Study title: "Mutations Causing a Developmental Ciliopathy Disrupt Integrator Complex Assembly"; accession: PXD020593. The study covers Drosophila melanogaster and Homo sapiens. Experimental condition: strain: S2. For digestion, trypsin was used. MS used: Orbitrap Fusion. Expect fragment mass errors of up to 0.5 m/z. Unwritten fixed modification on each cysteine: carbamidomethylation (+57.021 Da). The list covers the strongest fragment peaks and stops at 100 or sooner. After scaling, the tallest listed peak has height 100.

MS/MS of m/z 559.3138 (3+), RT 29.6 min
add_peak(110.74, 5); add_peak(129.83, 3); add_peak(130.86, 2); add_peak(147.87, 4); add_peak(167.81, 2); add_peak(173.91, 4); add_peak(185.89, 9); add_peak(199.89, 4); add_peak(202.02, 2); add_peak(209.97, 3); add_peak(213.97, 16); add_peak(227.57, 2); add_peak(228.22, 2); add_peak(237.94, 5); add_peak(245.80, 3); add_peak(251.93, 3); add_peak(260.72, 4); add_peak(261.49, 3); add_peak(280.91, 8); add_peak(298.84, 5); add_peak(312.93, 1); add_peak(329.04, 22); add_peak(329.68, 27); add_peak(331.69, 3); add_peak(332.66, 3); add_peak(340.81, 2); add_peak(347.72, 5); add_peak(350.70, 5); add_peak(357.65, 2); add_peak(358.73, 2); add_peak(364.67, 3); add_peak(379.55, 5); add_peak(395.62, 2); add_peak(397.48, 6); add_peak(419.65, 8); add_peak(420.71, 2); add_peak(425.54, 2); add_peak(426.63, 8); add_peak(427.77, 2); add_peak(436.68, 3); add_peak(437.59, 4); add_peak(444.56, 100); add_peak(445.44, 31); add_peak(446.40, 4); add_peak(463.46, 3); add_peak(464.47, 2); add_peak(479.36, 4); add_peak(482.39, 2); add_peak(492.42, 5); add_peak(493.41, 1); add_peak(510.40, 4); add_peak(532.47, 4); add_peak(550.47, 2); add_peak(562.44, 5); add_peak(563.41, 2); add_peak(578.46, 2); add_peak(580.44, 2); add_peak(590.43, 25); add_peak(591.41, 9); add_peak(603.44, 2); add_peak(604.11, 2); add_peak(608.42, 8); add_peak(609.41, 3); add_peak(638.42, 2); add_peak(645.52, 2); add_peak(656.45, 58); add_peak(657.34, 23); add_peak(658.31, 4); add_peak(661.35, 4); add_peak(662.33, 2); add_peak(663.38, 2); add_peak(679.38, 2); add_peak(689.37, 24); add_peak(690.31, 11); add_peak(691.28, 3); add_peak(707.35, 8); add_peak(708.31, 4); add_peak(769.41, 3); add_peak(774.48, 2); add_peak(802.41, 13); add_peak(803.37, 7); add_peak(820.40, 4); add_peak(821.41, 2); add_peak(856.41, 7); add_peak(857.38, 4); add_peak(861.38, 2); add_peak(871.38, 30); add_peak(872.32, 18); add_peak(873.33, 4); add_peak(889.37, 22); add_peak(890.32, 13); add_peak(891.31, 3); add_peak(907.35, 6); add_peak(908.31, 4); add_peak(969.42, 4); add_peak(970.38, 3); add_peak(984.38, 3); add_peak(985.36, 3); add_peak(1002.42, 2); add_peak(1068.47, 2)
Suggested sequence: EDLIHVLSLPDPSIK, very strong, 99%
Mods: none
Calculated mass: 1674.9192 Da
Precursor error: +0.2 ppm
Matched intensity: 52%
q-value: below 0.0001
Protein: Eukaryotic initiation factor 4B (eIF4B, Q7PLL3)
Protein positions: 132-146
Precursor neutral mass: 1674.920 Da
Residues whose order the peaks leave open: E1-H5, P10-D11, P12-K15
Assigned peaks: 444.56 -> y4; 656.45 -> y6; 769.41 -> y7; 856.41 -> y8; 608.42 -> b5; 707.35 -> b6; 820.40 -> b7; 590.43 -> b5-H2O; 689.37 -> b6-H2O; 802.41 -> b7-H2O; 889.37 -> b8-H2O; 445.44 -> y4 M+1; 591.41 -> b5-H2O M+1; 609.41 -> b5 M+1; 657.34 -> y6 M+1; 690.31 -> b6-H2O M+1; 708.31 -> b6 M+1; 803.37 -> b7-H2O M+1; 821.41 -> b7 M+1; 857.38 -> y8 M+1; 890.32 -> b8-H2O M+1